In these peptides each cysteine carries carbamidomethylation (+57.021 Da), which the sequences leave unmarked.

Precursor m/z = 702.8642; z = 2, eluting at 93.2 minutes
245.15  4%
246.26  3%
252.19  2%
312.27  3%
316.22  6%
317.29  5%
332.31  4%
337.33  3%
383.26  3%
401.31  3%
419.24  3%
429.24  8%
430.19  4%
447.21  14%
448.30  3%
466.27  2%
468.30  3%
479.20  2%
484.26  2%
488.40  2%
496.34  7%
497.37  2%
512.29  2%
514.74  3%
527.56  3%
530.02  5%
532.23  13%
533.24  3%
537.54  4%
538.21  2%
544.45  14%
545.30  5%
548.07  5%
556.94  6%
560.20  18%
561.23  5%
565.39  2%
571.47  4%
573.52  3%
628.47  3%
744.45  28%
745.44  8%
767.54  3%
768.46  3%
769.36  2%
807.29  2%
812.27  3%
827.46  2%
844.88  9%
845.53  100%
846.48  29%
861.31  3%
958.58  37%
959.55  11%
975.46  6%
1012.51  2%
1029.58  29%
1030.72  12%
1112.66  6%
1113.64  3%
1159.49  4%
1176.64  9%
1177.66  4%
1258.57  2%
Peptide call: M(+15.99)PMAITAENLAVK
Assignment confidence: 65%
Other possibilities: MPM(+15.99)AITAENLAVK [35%]
Species: Bdellovibrio bacteriovorus; Observed mass: 1403.714 Da
Annotation for the leading candidate:
- y2, 246.26
- y3, 317.29
- y5, 544.45
- y6++, 337.33
- y7, 744.45
- y8, 845.53
- y9, 958.58
- y10, 1029.58
- b2, 245.15
- b4, 447.21
- b5, 560.20
- b8, 861.31
- b9, 975.46
- b11, 1159.49
- b12, 1258.57
- y8-H2O, 827.46
- y10-NH3, 1012.51
- b4-H2O, 429.24
- a4, 419.24
- a5, 532.23
- b4 isotope, 448.30
- y5 isotope, 545.30
- b5 isotope, 561.23
- y7 isotope, 745.44
- y8 isotope, 846.48
- y9 isotope, 959.55
- y10 isotope, 1030.72

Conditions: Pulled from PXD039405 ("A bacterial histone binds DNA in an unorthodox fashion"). Conditions of this sample: organism: Bdellovibrio bacteriovorus; material: cells; extract: sucrose gradient top fraction (soluble cytosolic proteins); method: LTQ Orbitrap Velos, CID, 120 min stepped gradient. Cleavage enzyme: trypsin. The fragmentation method was CID. Low-resolution MS/MS; allow 0.5 m/z on fragment masses.